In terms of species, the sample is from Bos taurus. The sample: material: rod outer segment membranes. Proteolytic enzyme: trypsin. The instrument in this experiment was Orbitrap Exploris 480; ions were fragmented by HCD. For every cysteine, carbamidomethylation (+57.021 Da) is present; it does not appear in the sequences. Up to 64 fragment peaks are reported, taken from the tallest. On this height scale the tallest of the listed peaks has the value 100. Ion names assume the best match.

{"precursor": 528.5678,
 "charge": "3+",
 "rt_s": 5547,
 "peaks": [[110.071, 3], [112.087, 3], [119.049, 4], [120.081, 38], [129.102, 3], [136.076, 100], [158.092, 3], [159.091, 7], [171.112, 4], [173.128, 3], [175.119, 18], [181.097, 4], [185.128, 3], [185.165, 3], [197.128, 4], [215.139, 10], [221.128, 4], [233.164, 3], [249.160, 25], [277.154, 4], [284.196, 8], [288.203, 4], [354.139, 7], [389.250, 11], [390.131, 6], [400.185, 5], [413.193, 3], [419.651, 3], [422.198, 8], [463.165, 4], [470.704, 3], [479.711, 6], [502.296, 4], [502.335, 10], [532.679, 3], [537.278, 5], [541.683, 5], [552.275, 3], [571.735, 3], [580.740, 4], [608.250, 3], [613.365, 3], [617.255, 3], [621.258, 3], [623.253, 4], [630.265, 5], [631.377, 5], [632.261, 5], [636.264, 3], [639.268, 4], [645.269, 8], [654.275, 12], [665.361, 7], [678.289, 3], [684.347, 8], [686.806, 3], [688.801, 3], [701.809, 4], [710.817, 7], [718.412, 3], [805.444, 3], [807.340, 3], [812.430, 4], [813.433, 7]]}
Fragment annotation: immonium Y (136.076), immonium F (120.081), a2 (249.160), y1 (175.119), y11^2+ (654.275), y3 (389.250), y4 (502.335), internal-LT (215.139), y11-H2O^2+ (645.269), y12^2+ (710.817), y8^2+ (479.711), y5 (631.377), y10^2+ (580.740), y12-H2O^2+ (701.809), b2 (277.154), internal-LT-H2O (197.128), y2 (288.203), y6 (718.412), y10-H2O^2+ (571.735), y7 (805.444), y1-NH3 (158.092), y5-H2O (613.365), y8-H2O^2+ (470.704), immonium R-NH3 (112.087)
Ranking:
- YLFSDDSSELTIR with a calcium ion in place of two protons (+37.947 Da) (unlocalised) (confidence 0.90)
Observed mass: 1582.682 Da